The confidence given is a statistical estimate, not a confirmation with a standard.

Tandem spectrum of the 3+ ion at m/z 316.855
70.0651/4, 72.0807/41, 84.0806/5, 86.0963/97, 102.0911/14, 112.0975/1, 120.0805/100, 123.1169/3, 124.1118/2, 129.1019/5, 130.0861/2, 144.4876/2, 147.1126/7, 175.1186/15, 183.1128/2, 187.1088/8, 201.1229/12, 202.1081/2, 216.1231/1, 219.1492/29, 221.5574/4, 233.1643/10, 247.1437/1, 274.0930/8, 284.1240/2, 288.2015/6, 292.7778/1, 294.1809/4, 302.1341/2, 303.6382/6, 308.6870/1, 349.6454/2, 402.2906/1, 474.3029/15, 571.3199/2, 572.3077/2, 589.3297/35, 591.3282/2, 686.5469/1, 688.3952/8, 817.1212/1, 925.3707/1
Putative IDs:
* LFVDK(+58.01)IR, 75%
* something else, 25%
Measured neutral mass: 947.543 Da
Peak identities: 120.0805 is immonium F | 86.0963 is immonium L/I | 72.0807 is immonium V | 589.3297 is y4 | 219.1492 is int(FV-CO) | 474.3029 is y3 | 175.1186 is y1 | 233.1643 is a2 | 688.3952 is y5 | 288.2015 is y2 | 302.1341 is int(DK(+58.01)) | 571.3199 is y4-H2O | 572.3077 is y4-NH3 | 247.1437 is int(FV)

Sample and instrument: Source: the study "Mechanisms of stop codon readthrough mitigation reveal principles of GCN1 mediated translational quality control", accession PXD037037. The study's record names Caenorhabditis elegans and Homo sapiens. Protein digestion was performed with trypsin. Peptides were fragmented with HCD and the spectra were recorded on Q Exactive HF.